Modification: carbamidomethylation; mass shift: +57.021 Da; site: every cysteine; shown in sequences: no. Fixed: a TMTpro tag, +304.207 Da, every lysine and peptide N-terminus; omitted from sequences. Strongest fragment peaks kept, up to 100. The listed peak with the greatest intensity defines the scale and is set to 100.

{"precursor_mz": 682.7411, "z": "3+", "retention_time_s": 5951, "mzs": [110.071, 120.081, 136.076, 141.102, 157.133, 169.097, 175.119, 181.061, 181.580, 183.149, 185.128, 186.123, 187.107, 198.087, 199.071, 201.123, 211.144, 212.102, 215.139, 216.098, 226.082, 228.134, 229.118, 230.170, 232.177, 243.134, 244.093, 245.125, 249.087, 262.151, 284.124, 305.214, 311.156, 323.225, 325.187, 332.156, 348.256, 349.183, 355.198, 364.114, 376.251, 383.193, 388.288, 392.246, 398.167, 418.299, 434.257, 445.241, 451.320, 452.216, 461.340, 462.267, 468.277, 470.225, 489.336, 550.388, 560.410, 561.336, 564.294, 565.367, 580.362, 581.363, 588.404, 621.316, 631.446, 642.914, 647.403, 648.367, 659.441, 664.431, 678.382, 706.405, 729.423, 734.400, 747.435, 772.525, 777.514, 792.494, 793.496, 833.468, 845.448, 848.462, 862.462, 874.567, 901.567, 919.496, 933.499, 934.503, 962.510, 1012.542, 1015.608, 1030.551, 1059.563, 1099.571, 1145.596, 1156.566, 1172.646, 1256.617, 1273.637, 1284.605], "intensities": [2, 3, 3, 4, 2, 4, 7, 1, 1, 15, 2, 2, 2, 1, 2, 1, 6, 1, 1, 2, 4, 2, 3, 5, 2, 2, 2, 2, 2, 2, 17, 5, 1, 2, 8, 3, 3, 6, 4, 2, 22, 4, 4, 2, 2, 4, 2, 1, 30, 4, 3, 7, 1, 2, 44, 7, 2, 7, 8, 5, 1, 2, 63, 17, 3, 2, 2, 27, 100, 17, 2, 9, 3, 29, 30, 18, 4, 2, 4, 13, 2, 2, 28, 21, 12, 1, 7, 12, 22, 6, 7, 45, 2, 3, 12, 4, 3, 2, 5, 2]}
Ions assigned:
m/z 451.320: y1 +K
m/z 550.388: y2 +V
m/z 664.431: y3 +N
m/z 777.514: y4 +L
m/z 874.567: y5 +P
m/z 392.246: b1 +S
m/z 564.294: b3 +GD
m/z 621.316: b4 +G
m/z 734.400: b5 +I
m/z 833.468: b6 +V
m/z 962.510: b7 +E
m/z 1059.563: b8 +P
m/z 1172.646: b9 +I
m/z 647.403: y3-NH3
m/z 706.405: a5
m/z 325.187: PLN internal
m/z 305.214: intact tag
Ranked matches:
* SGDGIVEPIPLNVK - 0.99
Formula: C80[13C]14H158N18[15N]4O27; Theoretical neutral mass: 2045.2018 Da; Mass error: -0.2 ppm; Matched intensity: 23%; From protein: G patch domain-containing protein 11 (Gpatch11, Q3UFS4); Protein positions: 91-104; Protein's organism: Mus musculus; Observed mass: 2045.201 Da; Residues whose order the peaks leave open: G2-D3
Likely also present: AIVAIENPADVSVISSR (3+), giving y1 175.119, y2 262.151, y3 349.183, y4 462.267, b2 489.336, y5 561.336, b3 588.404, y6 648.367, b4 659.441, y7 747.435, b5 772.525, y8 862.462, b6 901.567, y9 933.499, b7 1015.608, y10 1030.551, y12 1273.637

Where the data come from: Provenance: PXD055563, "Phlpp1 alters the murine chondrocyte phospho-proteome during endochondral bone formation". The sample material stems from Mus musculus. Sample conditions: material: chondrocytes; extract: total protein (unenriched); fraction: 04. Cleaved with trypsin. Mass spectrometer: Orbitrap Fusion Lumos.